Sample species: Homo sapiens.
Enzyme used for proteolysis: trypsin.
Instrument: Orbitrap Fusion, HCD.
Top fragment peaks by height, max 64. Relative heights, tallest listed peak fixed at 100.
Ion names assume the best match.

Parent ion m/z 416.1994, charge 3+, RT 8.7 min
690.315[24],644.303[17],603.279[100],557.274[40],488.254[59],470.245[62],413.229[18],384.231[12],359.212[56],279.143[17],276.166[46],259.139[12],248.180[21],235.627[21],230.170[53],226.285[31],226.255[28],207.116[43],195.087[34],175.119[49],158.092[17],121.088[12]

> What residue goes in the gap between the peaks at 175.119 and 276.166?
The residue matching the gap of 101.047 is threonine (T), residue mass 101.048.

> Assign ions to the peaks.
- 603.28: b3
- 470.25: y4
- 488.25: b2
- 359.21: b1
- 230.17: tag ion
- 175.12: y1
- 276.17: y2
- 207.12: y3++
- 557.27: y5
- 195.09: int(GH)
- 690.32: b4
- 235.63: y4++
- 413.23: y3
- 158.09: y1-NH3
- 279.14: y5++
- 644.30: y6
- 259.14: y2-NH3

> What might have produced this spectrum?
[TMT6plex]-EEDSSGHTR
P(correct): 99%